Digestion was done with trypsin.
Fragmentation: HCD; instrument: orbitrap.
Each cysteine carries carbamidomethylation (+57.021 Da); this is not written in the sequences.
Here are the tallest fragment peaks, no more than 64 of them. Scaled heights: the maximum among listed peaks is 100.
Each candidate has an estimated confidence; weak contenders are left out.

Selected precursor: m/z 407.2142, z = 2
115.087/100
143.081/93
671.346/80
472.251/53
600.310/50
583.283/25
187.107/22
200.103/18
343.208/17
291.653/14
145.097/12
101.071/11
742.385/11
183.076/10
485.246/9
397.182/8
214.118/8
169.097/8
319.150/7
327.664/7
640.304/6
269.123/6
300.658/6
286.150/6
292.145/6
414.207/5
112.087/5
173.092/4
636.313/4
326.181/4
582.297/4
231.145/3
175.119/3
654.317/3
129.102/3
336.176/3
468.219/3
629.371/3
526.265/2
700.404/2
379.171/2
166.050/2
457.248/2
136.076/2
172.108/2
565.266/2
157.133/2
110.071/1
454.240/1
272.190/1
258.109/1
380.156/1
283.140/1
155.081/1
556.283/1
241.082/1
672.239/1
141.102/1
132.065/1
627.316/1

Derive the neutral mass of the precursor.
Evaluating 2 × (m/z − 1.00728) gives 812.414 Da.

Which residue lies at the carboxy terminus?
A = alanine.

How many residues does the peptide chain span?
Peptide length = 8 residues.

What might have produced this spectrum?
AAAQERPA - very strong

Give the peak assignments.
y2 at 187.107 | y3 at 343.208 | y4 at 472.251 | y5 at 600.310 | y5²⁺ at 300.658 | y6 at 671.346 | y6²⁺ at 336.176 | y7 at 742.385 | b2 at 143.081 | b3 at 214.118 | b6 at 627.316 | y2-H2O at 169.097 | y3-NH3 at 326.181 | y4-H2O at 454.240 | y5-H2O at 582.297 | y5-NH3 at 583.283 | y5-H2O²⁺ at 291.653 | y5-NH3²⁺ at 292.145 | y6-NH3 at 654.317 | y6-NH3²⁺ at 327.664 | a2 at 115.087 | int. AQ-CO at 172.108 | int. AQ at 200.103 | int. QE at 258.109 | int. ER at 286.150 | int. QER at 414.207 | int. AQER at 485.246 | imm(Q) at 101.071 | imm(R-NH3) at 112.087

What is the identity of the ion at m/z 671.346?
The ion at m/z 671.346 is y6, corresponding to the last 6 residues (AQERPA), charge 1+.

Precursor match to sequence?
The m/z calculates to 407.2143, so the error is -0.3 ppm.

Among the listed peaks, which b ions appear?
b2, b3 and b6.